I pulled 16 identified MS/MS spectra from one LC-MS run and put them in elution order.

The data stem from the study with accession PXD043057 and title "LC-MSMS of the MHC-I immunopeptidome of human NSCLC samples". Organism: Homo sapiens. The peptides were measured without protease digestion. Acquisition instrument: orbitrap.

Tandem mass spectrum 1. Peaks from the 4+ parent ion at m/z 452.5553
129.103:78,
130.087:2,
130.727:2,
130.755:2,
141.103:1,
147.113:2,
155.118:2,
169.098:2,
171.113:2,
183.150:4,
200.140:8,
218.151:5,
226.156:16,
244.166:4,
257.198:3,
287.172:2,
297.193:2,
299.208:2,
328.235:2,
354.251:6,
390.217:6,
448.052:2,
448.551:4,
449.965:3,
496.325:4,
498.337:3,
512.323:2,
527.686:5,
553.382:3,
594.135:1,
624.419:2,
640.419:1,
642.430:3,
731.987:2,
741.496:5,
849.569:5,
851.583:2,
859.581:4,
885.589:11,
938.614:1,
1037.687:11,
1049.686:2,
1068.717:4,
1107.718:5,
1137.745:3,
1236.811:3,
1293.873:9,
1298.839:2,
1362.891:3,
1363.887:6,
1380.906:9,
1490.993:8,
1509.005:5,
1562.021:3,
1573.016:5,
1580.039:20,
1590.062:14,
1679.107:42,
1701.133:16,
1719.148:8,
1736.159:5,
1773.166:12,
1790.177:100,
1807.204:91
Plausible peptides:
1) KVAKSPKKAKVAKPKKA - almost certain
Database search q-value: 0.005
Matched peaks: precursor = 1807.204, y16 = 1679.107, y15 = 1580.039, b16-NH3 = 1701.133, b15 = 1590.062, y13 = 1380.906, y12 = 1293.873, y2-H2O = 200.140, y14-H2O = 1490.993, y13-NH3 = 1363.887, internal PKK = 354.251, b8-H2O = 849.569, y2 = 218.151, y14 = 1509.005, b15-NH3 = 1573.016, y7 = 741.496, y10 = 1068.717, b5-H2O = 496.325, b16²⁺ = 859.581, y15-H2O = 1562.021, y13-H2O = 1362.891, b12 = 1236.811, internal PKKAK = 553.382, y6 = 642.430, y3-H2O = 328.235, precursor-H2O⁴⁺ = 448.052, internal AKS = 287.172, b3 = 299.208, b6-H2O²⁺ = 297.193, b10-NH3 = 1049.686, b3-H2O²⁺ = 141.103, b9 = 938.614

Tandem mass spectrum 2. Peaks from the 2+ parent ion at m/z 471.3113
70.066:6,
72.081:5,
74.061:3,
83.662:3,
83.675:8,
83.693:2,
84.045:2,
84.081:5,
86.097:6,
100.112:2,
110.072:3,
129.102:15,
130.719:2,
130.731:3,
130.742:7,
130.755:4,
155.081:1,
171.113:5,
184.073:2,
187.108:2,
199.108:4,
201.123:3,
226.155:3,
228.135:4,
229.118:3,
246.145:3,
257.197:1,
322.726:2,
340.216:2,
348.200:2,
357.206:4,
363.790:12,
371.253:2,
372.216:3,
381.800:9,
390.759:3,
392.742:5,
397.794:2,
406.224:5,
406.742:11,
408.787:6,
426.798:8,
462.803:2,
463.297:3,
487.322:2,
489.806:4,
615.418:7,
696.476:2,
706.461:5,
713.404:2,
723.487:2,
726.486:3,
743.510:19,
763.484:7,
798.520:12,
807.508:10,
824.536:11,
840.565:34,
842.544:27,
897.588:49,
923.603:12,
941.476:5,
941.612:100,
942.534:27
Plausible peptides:
1) TPKKKIQV - almost certain
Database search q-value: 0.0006
Matched peaks: precursor = 941.612, y7 = 840.565, y6 = 743.510, b7 = 824.536, b7-NH3 = 807.508, y5 = 615.418, imm(P) = 70.066, imm(L/I) = 86.097, imm(V) = 72.081, imm(K-NH3) = 84.081, a2 = 171.113, y2-H2O = 228.135, b2 = 199.108, y2-NH3 = 229.118, y2 = 246.145, a1 = 74.061, y6-NH3 = 726.486, y4 = 487.322, internal PKKKIQ = 723.487, b6 = 696.476, imm(Q-NH3) = 84.045

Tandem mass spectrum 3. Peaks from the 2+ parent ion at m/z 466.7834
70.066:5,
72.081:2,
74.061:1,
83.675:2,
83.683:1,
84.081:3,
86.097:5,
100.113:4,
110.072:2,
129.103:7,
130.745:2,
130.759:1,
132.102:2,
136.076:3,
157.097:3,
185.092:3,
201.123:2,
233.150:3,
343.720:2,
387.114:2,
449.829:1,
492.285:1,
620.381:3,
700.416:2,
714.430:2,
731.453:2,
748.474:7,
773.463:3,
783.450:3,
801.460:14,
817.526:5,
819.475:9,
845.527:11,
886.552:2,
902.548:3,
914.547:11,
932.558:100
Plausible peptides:
1) SPKKKMTL - almost certain
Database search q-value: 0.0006
Matched peaks: precursor = 932.558, b7 = 801.460, y7 = 845.527, y6 = 748.474, imm(L/I) = 86.097, imm(P) = 70.066, imm(K-NH3) = 84.081, b7-H2O = 783.450, y2 = 233.150, a2 = 157.097, y5 = 620.381, b2 = 185.092, y1 = 132.102, y6-NH3 = 731.453, internal PKKKMT = 714.430, b6 = 700.416, y4 = 492.285, imm(T) = 74.061

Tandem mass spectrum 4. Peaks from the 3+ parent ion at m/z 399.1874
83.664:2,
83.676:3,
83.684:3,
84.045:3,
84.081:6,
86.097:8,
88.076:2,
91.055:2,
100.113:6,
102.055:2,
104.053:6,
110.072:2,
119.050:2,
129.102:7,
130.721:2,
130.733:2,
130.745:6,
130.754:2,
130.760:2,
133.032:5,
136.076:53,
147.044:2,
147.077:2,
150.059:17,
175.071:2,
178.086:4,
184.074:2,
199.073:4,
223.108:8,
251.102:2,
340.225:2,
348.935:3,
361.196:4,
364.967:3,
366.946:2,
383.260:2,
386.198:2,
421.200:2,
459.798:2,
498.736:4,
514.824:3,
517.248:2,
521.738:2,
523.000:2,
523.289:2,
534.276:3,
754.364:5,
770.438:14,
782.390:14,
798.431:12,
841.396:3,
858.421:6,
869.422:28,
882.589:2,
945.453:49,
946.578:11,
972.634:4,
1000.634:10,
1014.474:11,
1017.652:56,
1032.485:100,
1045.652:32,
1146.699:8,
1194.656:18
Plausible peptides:
1) YSSSGYGRRY - almost certain
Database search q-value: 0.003
Matched peaks: y9 = 1032.485, imm(Y) = 136.076, y8 = 945.453, b9 = 1014.474, a2 = 223.108, y7 = 858.421, y6-NH3 = 754.364, b9-H2O²⁺ = 498.736, y4-NH3 = 534.276, y7-NH3 = 841.396, b2 = 251.102, y6²⁺ = 386.198, internal SS = 175.071, internal SS-CO = 147.077, y7-NH3²⁺ = 421.200

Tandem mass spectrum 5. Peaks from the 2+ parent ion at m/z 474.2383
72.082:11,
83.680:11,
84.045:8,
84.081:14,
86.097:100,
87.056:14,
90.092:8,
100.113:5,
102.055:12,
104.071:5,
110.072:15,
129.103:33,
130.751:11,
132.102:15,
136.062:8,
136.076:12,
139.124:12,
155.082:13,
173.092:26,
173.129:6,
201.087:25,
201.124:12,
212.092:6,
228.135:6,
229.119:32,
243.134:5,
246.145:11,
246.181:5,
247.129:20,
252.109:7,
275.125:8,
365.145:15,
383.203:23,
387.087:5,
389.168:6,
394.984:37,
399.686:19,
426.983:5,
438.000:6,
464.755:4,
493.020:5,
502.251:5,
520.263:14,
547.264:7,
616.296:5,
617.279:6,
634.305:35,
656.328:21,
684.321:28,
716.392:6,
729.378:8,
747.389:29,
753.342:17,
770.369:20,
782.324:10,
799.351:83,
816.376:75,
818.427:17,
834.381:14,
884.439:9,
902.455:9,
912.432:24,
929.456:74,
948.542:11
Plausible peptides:
1) EALNHHNL - almost certain
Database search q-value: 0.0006
Matched peaks: imm(L/I) = 86.097, b7-NH3 = 799.351, b7 = 816.376, y5 = 634.305, y2-NH3 = 229.119, y6 = 747.389, b6-H2O = 684.321, a2 = 173.092, b2 = 201.087, y3 = 383.203, internal HH-CO = 247.129, b7-H2O²⁺ = 399.686, y7 = 818.427, imm(H) = 110.072, y1 = 132.102, imm(N) = 87.056, y4 = 520.263, a1 = 102.055, y2 = 246.145, internal HH = 275.125, imm(E-H2O) = 84.045, b5-H2O = 547.264, internal NH = 252.109, y5-NH3 = 617.279, internal NHH = 389.168, y2-H2O = 228.135, y4-H2O = 502.251

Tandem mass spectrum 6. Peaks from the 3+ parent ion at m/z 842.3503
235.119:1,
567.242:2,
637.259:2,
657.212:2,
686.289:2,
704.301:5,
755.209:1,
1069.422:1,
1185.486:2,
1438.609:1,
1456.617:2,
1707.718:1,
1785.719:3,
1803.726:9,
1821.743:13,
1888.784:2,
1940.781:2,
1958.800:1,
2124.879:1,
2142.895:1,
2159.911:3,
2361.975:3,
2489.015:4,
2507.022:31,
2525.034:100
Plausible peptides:
1) YSDRDGYGRDRDYSDHPSGGSY - highly likely
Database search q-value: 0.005
Matched peaks: precursor = 2525.034, b15 = 1821.743, b15-H2O = 1803.726, y7 = 704.301, y21 = 2361.975, y19 = 2159.911, y17 = 1888.784, y7-H2O = 686.289, y6 = 567.242, b16-H2O = 1940.781, b10 = 1185.486, b12 = 1456.617, b5 = 637.259, b12-H2O = 1438.609, y10 = 1069.422, b16 = 1958.800, b18-H2O = 2124.879, b18 = 2142.895

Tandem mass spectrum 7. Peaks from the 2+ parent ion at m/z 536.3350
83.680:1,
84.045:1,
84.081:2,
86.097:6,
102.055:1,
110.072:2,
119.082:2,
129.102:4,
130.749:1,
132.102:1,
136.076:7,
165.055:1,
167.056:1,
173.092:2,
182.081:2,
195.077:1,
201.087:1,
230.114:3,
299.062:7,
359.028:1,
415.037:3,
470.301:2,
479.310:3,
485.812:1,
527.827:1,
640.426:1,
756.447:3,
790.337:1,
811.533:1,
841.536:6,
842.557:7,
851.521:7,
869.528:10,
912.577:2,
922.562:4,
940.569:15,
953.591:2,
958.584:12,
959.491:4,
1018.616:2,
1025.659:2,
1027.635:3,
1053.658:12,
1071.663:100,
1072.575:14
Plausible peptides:
1) TQNKRKIAL - almost certain
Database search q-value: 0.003
Matched peaks: precursor = 1071.663, b8 = 940.569, b7 = 869.528, y7 = 842.557, b7-H2O = 851.521, imm(L/I) = 86.097, a7 = 841.536, b8-H2O = 922.562, b6 = 756.447, b2 = 230.114, imm(K-NH3) = 84.081, a8 = 912.577, y8-NH3 = 953.591, y1 = 132.102, imm(Q-NH3) = 84.045, precursor-NH3²⁺ = 527.827, y8²⁺ = 485.812

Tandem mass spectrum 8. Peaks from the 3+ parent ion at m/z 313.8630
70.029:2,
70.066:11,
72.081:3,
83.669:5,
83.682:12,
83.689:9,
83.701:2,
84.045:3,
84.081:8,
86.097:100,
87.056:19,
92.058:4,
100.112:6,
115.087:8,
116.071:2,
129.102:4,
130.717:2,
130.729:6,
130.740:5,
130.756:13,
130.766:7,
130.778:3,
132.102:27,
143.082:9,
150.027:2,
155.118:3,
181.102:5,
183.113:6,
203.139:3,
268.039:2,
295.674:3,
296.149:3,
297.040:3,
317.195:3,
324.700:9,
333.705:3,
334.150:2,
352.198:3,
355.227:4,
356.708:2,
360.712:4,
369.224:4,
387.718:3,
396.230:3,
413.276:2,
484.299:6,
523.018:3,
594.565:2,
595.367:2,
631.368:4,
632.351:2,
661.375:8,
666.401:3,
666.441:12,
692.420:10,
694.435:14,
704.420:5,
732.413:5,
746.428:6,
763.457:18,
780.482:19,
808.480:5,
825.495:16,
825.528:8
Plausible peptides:
1) NPRVKAAAL - almost certain
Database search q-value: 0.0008
Matched peaks: imm(L/I) = 86.097, y1 = 132.102, a1 = 87.056, a8 = 780.482, imm(P) = 70.066, b6-H2O²⁺ = 324.700, internal AA = 143.082, y8 = 825.528, internal AA-CO = 115.087, imm(K-NH3) = 84.081, b8 = 808.480, b7-NH3²⁺ = 360.712, b7²⁺ = 369.224, b6²⁺ = 333.705, b6 = 666.401, b8-NH3²⁺ = 396.230, imm(V) = 72.081, y2 = 203.139, b5 = 595.367

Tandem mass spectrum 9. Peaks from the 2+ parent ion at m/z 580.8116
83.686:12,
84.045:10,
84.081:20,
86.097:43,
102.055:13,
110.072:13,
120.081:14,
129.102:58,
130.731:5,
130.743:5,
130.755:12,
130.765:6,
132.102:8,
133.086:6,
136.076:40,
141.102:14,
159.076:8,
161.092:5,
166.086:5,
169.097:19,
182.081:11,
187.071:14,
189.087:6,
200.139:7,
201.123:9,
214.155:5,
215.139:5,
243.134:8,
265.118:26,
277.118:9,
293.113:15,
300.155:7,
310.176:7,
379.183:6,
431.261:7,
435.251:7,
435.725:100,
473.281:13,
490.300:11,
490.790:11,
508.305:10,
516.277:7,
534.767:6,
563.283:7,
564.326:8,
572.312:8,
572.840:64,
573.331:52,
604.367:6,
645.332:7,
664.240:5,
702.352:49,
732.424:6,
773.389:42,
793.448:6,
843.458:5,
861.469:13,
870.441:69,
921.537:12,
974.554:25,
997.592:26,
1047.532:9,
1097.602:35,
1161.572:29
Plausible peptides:
1) GELEQTKDKL - highly likely
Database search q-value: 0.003
Matched peaks: imm(L/I) = 86.097, y8 = 974.554, imm(K-NH3) = 84.081, b2 = 187.071, y7 = 861.469, imm(E) = 102.055, imm(E-H2O) = 84.045, y1 = 132.102, a2 = 159.076, b3 = 300.155, y5 = 604.367, y6 = 732.424, y7-H2O = 843.458
Another precursor seems to contribute: YEPAGGDANRL, charge 2, m/z 581.78; its peaks: b2 = 293.113, y4 = 473.281, y6 = 645.332, y7 = 702.352, y8 = 773.389, y9 = 870.441

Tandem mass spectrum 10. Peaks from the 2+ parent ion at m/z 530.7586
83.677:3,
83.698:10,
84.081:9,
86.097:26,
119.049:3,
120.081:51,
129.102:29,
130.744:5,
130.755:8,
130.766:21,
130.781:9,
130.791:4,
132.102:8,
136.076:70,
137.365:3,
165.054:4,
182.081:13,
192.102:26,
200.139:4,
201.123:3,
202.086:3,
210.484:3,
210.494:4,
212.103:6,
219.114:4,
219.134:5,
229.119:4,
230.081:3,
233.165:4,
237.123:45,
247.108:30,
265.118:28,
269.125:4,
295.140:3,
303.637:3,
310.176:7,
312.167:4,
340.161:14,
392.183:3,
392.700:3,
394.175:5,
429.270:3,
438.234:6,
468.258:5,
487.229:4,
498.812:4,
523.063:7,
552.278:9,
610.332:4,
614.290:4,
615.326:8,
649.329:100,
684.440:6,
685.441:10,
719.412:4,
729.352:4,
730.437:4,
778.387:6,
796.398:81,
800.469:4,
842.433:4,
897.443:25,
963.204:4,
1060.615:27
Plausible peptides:
1) YTFPNGAKY - almost certain
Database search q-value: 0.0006
Matched peaks: y6 = 649.329, y7 = 796.398, imm(Y) = 136.076, imm(F) = 120.081, a2 = 237.123, b2-H2O = 247.108, b2 = 265.118, y8 = 897.443, internal PNGA = 340.161, y1 = 182.081, imm(K-NH3) = 84.081, y5 = 552.278, y2 = 310.176, y4 = 438.234, internal PN = 212.103, internal PNGAK = 468.258, b3-H2O = 394.175, internal PNG = 269.125, internal AK = 200.139

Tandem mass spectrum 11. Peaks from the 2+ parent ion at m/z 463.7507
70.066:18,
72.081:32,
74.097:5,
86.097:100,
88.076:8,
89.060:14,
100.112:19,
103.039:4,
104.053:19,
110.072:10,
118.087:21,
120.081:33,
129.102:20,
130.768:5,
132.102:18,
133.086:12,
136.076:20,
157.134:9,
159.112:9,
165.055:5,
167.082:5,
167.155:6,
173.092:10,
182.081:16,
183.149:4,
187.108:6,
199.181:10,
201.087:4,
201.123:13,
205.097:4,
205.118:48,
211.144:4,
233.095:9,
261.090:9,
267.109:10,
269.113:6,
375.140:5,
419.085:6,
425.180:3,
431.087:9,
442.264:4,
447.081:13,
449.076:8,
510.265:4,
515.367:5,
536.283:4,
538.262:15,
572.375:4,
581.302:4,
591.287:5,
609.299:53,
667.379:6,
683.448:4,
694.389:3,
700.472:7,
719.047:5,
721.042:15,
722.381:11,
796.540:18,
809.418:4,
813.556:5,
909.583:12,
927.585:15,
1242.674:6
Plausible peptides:
1) HETGIAISV - almost certain
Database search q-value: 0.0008
Matched peaks: imm(L/I) = 86.097, b6 = 609.299, y2 = 205.118, imm(V) = 72.081, y1 = 118.087, b5 = 538.262, b7 = 722.381, b2 = 267.109, imm(H) = 110.072, y2-H2O = 187.108, b6-H2O = 591.287, a6 = 581.302, a5 = 510.265, b8 = 809.418, b4 = 425.180, a7 = 694.389

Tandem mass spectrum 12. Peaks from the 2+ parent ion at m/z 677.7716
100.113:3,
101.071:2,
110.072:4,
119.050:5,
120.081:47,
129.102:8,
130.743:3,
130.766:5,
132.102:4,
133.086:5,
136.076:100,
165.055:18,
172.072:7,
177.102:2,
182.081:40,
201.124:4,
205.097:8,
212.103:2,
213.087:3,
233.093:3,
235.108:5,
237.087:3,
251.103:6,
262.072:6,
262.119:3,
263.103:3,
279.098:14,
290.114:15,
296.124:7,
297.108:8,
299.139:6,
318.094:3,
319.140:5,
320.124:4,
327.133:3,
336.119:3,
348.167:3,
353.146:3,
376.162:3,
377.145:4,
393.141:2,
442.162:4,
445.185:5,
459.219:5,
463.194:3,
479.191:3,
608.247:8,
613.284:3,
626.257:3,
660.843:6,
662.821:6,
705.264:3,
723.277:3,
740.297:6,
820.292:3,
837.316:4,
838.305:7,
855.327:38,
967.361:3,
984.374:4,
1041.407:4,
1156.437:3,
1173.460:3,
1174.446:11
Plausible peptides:
1) FGGGGSYNDFGNY - almost certain
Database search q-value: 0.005
Matched peaks: imm(Y) = 136.076, imm(F) = 120.081, y1 = 182.081, b9 = 855.327, y2-NH3 = 279.098, b2 = 205.097, b7-H2O = 608.247, b9-NH3 = 838.305, internal GN = 172.072, y2 = 296.124, internal SY = 251.103, b8 = 740.297, b6-H2O = 445.185, b4 = 319.140, internal DF-CO = 235.108, internal DFG = 320.124, b9-H2O = 837.316, b11-H2O = 1041.407, internal NDF = 377.145, b8-NH3 = 723.277, b5 = 376.162, b7 = 626.257, y3-NH3 = 336.119, b12 = 1173.460, b6 = 463.194, a5 = 348.167, b3 = 262.119, internal DF = 263.103, y3 = 353.146, internal SY-H2O = 233.093, b12-NH3 = 1156.437, internal YND = 393.141, a2 = 177.102

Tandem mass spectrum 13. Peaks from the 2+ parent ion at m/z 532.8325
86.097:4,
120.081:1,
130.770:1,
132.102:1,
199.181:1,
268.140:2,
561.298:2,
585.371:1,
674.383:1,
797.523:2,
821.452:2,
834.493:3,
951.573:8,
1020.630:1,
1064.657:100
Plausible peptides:
1) [-17.0265]-QRLVTPRVL - highly likely
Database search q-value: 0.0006
Matched peaks: precursor = 1064.657, imm(L/I) = 86.097, b7 = 834.493, y7 = 797.523, b2 = 268.140, y1 = 132.102, y5 = 585.371

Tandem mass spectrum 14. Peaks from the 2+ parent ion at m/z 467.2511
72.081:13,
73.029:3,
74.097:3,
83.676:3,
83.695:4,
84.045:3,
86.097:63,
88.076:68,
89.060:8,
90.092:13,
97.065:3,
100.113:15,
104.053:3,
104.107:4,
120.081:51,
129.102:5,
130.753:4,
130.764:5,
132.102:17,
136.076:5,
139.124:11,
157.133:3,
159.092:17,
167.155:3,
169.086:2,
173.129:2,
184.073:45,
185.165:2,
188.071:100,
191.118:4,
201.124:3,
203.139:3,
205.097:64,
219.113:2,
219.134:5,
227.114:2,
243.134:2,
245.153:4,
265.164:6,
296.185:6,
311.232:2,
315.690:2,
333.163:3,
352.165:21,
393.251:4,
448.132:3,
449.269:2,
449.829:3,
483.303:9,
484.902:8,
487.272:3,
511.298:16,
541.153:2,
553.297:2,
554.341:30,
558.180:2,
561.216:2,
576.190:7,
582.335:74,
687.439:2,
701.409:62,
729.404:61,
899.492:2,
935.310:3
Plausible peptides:
1) SRGPIAFW - highly likely
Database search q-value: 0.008
Matched peaks: b6 = 582.335, y1 = 205.097, imm(L/I) = 86.097, a7 = 701.409, b7 = 729.404, imm(F) = 120.081, a6 = 554.341, y2 = 352.165, imm(W) = 159.092, b5 = 511.298, a5 = 483.303, internal AF-CO = 191.118, b2-NH3 = 227.114, internal AF = 219.113

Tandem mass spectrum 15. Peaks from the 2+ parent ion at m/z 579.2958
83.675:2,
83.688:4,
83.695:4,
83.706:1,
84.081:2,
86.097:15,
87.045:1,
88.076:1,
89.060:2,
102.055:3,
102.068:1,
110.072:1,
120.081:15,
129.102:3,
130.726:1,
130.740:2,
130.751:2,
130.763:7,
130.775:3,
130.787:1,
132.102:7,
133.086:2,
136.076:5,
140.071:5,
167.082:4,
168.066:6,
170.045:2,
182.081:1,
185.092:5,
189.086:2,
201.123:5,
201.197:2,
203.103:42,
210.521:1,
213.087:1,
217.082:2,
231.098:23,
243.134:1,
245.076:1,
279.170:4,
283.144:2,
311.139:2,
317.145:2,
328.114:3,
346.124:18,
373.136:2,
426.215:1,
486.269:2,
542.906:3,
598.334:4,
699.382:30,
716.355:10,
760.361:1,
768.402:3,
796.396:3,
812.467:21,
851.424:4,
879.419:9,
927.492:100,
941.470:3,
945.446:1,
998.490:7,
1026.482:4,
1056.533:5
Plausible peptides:
1) TEDITRYFL - almost certain
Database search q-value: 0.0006
Matched peaks: y7 = 927.492, a2 = 203.103, y5 = 699.382, b2 = 231.098, y6 = 812.467, b3 = 346.124, imm(F) = 120.081, imm(L/I) = 86.097, b6 = 716.355, b7 = 879.419, a8 = 998.490, y1 = 132.102, imm(Y) = 136.076, y8 = 1056.533, b8 = 1026.482, y4 = 598.334, y2 = 279.170, a7 = 851.424, imm(E) = 102.055, b3-H2O = 328.114, internal DITR = 486.269, internal YF-CO = 283.144, internal ED-CO = 217.082, internal YF = 311.139, internal ED = 245.076, b2-H2O = 213.087

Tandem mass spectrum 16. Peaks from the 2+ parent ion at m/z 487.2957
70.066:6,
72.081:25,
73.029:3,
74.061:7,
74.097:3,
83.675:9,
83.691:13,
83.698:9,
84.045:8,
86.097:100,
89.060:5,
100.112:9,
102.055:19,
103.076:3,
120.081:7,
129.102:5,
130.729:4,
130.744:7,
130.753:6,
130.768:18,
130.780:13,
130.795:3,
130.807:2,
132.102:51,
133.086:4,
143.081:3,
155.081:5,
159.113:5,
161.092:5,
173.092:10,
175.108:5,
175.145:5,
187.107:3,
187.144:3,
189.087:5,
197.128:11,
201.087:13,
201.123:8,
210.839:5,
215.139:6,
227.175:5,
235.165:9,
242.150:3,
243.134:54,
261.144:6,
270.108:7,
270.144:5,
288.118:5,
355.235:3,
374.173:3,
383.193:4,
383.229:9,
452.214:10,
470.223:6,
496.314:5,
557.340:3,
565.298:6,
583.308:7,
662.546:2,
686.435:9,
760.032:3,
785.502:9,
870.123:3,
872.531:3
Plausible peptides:
1) TSVLRWVL - almost certain
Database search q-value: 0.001
Matched peaks: imm(L/I) = 86.097, y1 = 132.102, imm(V) = 72.081, y5 = 686.435, b4-H2O = 383.229, y6 = 785.502, a1 = 74.061, b2 = 189.087, b3-H2O = 270.144, a2 = 161.092, y7 = 872.531, b5 = 557.340